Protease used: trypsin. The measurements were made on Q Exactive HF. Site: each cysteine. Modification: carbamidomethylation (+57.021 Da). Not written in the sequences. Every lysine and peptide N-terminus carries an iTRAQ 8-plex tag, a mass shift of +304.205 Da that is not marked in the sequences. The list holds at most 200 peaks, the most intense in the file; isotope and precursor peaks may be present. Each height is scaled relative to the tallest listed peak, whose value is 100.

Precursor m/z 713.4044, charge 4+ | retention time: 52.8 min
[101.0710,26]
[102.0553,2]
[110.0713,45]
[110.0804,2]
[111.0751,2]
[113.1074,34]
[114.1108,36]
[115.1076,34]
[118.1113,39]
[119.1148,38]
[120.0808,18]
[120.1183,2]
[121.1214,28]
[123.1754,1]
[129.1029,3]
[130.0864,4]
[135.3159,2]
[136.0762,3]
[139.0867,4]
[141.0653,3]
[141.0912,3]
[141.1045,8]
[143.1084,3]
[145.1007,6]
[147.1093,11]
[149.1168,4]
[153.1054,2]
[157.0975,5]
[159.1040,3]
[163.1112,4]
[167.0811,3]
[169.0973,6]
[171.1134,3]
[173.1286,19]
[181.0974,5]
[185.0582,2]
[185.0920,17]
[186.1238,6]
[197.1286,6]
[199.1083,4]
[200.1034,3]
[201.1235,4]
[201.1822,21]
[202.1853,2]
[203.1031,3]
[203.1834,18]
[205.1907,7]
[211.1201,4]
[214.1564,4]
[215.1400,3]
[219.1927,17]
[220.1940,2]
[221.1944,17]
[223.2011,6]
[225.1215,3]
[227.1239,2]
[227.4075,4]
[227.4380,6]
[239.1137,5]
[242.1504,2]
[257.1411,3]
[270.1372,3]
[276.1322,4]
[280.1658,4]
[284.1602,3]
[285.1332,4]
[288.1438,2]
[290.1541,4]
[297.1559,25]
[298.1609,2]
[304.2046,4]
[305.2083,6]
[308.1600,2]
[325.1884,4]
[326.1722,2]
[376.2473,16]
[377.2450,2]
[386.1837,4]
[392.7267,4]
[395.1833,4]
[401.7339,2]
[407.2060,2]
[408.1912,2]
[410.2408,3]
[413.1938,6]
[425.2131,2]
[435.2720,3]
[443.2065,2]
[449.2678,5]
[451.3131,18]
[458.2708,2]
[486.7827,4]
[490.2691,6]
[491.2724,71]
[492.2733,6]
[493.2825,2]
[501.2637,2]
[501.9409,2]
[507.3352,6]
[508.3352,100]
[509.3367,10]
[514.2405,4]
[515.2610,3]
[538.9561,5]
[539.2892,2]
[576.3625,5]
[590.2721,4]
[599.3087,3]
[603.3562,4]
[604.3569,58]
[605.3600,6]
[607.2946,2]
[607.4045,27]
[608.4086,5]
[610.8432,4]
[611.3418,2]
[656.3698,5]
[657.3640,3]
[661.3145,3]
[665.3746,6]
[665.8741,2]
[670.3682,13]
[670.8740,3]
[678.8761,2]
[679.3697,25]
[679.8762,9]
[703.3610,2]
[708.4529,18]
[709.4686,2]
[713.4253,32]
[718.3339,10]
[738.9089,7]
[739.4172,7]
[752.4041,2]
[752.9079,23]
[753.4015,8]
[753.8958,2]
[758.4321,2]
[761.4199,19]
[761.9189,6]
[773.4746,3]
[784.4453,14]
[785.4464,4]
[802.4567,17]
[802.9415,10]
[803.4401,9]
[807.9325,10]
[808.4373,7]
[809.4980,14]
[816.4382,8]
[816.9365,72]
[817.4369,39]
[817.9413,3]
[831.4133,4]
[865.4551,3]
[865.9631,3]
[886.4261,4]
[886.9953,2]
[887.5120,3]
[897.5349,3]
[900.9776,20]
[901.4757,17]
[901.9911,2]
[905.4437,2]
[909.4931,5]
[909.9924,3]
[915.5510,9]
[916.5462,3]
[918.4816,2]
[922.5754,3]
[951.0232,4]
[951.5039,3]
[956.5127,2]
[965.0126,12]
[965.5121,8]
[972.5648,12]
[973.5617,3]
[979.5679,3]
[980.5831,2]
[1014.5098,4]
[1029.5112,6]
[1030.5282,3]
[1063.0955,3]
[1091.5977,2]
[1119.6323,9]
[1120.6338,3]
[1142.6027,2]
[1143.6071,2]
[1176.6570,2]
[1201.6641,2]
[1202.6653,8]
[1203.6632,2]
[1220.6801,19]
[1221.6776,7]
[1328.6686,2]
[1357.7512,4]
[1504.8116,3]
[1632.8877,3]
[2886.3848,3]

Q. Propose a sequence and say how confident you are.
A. ADLPTLGFTHFQPAQLTTVGK (confidence 99%)

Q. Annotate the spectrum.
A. 101.0710 -> imm(Q), 110.0713 -> imm(H), 111.0751 -> imm(H) M+1, 113.1074 -> reporter, 114.1108 -> reporter, 115.1076 -> reporter, 118.1113 -> reporter, 119.1148 -> reporter, 120.1183 -> reporter, 121.1214 -> reporter, 129.1029 -> int VG-CO, 157.0975 -> int VG, 169.0973 -> int PA, 171.1134 -> int LG, 173.1286 -> int TV-CO, 181.0974 -> int PT-H2O, 185.0920 -> int TT-H2O, 197.1286 -> int TL-H2O, 199.1083 -> int PT, 200.1034 -> int AQ, 201.1235 -> int TV, 203.1031 -> int TT, 215.1400 -> int TL, 239.1137 -> int TH, 242.1504 -> int QL, 276.1322 -> int FQ, 285.1332 -> int HF, 297.1559 -> int QPA, 298.1609 -> int QPA M+1, 304.2046 -> y3^2, 305.2083 -> tag ion, 376.2473 -> b1, 410.2408 -> int PAQL, 413.1938 -> int HFQ, 425.2131 -> int QPAQ, 451.3131 -> y1, 491.2724 -> b2, 492.2733 -> b2 M+1, 508.3352 -> y2, 509.3367 -> y2 M+1, 514.2405 -> int THFQ, 576.3625 -> a3, 604.3569 -> b3, 605.3600 -> b3 M+1, 607.4045 -> y3, 608.4086 -> y3 M+1, 665.3746 -> y10-NH3^2, 665.8741 -> y10-NH3^2 M+1, 670.3682 -> b10-H2O^2, 670.8740 -> b10-H2O^2 M+1, 679.3697 -> b10^2, 679.8762 -> b10^2 M+1, 708.4529 -> y4, 738.9089 -> y11-NH3^2, 739.4172 -> y11-NH3^2 M+1, 752.9079 -> b11^2, 784.4453 -> b5-H2O, 785.4464 -> b5-H2O M+1, 802.4567 -> b5, 807.9325 -> b12-H2O^2, 808.4373 -> b12-H2O^2 M+1, 809.4980 -> y5, 816.9365 -> b12^2, 817.4369 -> b12^2 M+1, 817.9413 -> b12^2 M+2, 865.4551 -> b13^2, 865.9631 -> b13^2 M+1, 897.5349 -> b6-H2O, 900.9776 -> b14^2, 901.4757 -> b14^2 M+1, 915.5510 -> b6, 916.5462 -> b6 M+1, 922.5754 -> y6, 965.0126 -> b15^2, 965.5121 -> b15^2 M+1, 972.5648 -> b7, 973.5617 -> b7 M+1, 1119.6323 -> b8, 1120.6338 -> b8 M+1, 1202.6653 -> b9-H2O, 1203.6632 -> b9-H2O M+1, 1220.6801 -> b9, 1221.6776 -> b9 M+1, 1357.7512 -> b10, 1504.8116 -> b11, 1632.8877 -> b12